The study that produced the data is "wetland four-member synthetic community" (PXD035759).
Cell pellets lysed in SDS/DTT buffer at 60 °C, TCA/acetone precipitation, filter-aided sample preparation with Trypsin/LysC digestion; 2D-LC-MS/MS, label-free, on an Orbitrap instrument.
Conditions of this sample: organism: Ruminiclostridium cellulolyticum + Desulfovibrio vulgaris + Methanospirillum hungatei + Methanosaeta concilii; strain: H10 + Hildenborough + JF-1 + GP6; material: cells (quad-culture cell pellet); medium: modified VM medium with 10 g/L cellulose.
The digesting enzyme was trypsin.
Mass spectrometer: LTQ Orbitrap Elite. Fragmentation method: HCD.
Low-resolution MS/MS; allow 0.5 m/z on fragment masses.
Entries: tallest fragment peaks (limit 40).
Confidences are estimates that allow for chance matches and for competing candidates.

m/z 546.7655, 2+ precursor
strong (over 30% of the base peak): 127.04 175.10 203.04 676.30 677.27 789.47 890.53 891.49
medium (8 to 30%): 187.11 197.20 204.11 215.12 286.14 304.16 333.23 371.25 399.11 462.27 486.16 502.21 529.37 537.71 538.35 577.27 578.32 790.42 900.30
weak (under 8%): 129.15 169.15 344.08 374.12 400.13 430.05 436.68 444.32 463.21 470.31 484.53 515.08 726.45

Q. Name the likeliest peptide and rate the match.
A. AMTIVDEEGK (99%)

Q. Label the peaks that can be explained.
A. 129.15: y1-H2O, 175.10: a2, 187.11: y2-NH3, 203.04: b2, 286.14: b3-H2O, 304.16: b3, 333.23: y3, 399.11: b4-H2O, 444.32: y4-H2O, 462.27: y4, 537.71: p-H2O 2+, 577.27: y5, 578.32: y5 M+1, 676.30: y6, 677.27: y6 M+1, 789.47: y7, 790.42: y7 M+1, 890.53: y8, 891.49: y8 M+1

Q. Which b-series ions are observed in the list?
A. b2 and b3.

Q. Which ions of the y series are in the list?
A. y3, y4, y5, y6, y7 and y8.

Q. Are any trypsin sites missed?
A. No site was missed.

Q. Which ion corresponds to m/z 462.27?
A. At m/z 462.27: y4, corresponding to the last 4 residues (EEGK), charge 1+.